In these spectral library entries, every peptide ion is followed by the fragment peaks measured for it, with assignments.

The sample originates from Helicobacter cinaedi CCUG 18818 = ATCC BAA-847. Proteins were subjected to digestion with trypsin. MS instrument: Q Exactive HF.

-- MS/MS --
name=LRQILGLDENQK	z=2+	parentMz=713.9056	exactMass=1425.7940
idx,mass/charge,I,Annotation
1,909.550,100,b8
2,152.057,99,
3,129.102,70,y1-H2O
4,147.113,43,y1
5,199.181,42,int IL-CO
6,624.417,41,b5
7,1152.638,40,b10
8,705.392,40,prec-NH3^2
9,1038.592,38,b9
10,304.034,38,
11,227.175,37,int IL
12,258.145,35,y2-NH3
13,136.062,35,
14,794.525,32,b7
15,312.049,30,
16,130.087,29,y1-NH3
17,511.336,26,b4
18,112.051,24,
19,803.389,23,y7
20,1281.685,22,
21,518.258,20,y4
22,1280.693,19,b11
23,1135.514,19,
24,681.440,18,b6
25,766.532,17,a7
26,430.268,17,
27,1252.700,17,a11
28,157.134,16,
29,253.166,16,b2-NH3
30,110.072,15,
31,389.215,15,y3
32,649.299,15,
33,1010.593,15,a9
34,596.422,14,a5
35,784.385,14,
36,185.129,14,
37,372.189,13,y3-NH3
38,226.082,13,int EN-H2O
39,381.221,13,b3-NH3
40,1124.630,13,
41,298.212,13,
42,275.172,13,y2
43,500.246,12,y4-H2O
44,483.220,12,
45,303.991,12,
46,257.161,12,y2-H2O
47,240.134,12,
48,270.192,11,b2
49,355.162,11,
50,153.041,10,
51,1298.713,10,
52,101.071,10,Imm-Q
53,1199.501,10,
54,239.149,9,
55,450.240,9,
56,696.889,9,
57,633.283,9,y5
58,1064.461,9,
59,337.153,9,
60,785.400,8,
61,138.054,8,
62,790.379,8,
63,356.218,7,
64,849.392,7,
65,330.061,7,
66,1051.999,7,
67,245.076,7,int DE
68,234.145,7,
69,136.074,7,
70,175.119,7,
71,494.308,7,b4-NH3
72,483.344,7,
73,310.176,7,
74,187.145,6,
75,120.081,6,
76,286.141,6,int GLD
77,244.094,6,int EN
78,152.884,5,
79,127.087,4,
80,141.901,4,
81,108.636,4,
82,106.323,4,
83,110.358,4,
84,110.328,4,
85,106.356,4,
Probability correct: 0.99

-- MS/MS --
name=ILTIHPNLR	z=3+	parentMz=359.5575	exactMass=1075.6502
idx,mass/charge,I,Annotation
1,499.299,100,y4
2,110.072,42,Imm-H
3,636.358,32,y5
4,318.682,32,y5^2
5,187.144,23,int LT-CO
6,129.102,20,
7,199.181,17,a2
8,147.113,12,
9,175.119,11,y1
10,120.081,10,
11,749.442,10,y6
12,482.278,9,
13,352.198,8,int TIH
14,215.139,7,int LT
15,251.150,6,int IH
16,185.165,6,
17,402.246,5,y3
18,309.677,5,
19,275.207,5,
20,616.404,5,
21,130.087,5,
22,385.219,4,y3-NH3
23,212.102,4,int PN
24,250.154,4,y4^2
25,227.176,4,b2
26,213.090,4,
27,104.053,4,
28,166.061,4,
29,425.749,4,y7^2
30,228.171,3,
31,197.128,3,int LT-H2O
32,334.188,3,int TIH-H2O
33,260.197,3,
34,374.275,3,
35,223.156,3,int IH-CO
36,102.055,3,
37,590.292,3,
38,290.161,3,
39,304.008,3,
40,850.502,3,
41,430.740,3,
42,178.134,3,
43,252.110,3,
44,234.121,3,
45,310.213,2,b3-H2O
46,487.359,2,
47,235.119,2,int HP
48,482.795,2,
49,288.203,2,y2
50,325.189,2,int PNL
51,142.122,2,
52,342.209,2,
53,619.335,2,y5-NH3
54,279.144,2,
55,598.392,2,
56,101.071,2,
57,464.188,2,
58,213.160,2,
59,362.181,2,
60,243.137,2,
61,375.223,2,y6^2
62,618.340,2,
63,173.128,2,
64,219.149,2,
65,465.283,2,int LTIH
66,473.285,2,y8-H2O^2
67,437.288,2,
68,158.092,2,y1-NH3
69,443.225,2,
70,331.152,2,
71,299.699,2,
72,169.134,1,
73,462.246,1,int IHPN
74,152.107,1,
75,201.124,1,
76,431.236,1,
77,486.242,1,
78,601.317,1,
79,229.118,1,
80,138.066,1,
81,171.149,1,
82,209.093,1,
83,851.489,1,
84,271.178,1,y2-NH3
85,246.182,1,
86,183.113,1,
87,282.217,1,
88,573.268,1,
89,143.117,1,
90,481.289,1,y4-H2O
91,226.121,1,
92,710.337,1,
93,324.203,1,
94,110.063,1,
Probability correct: 0.99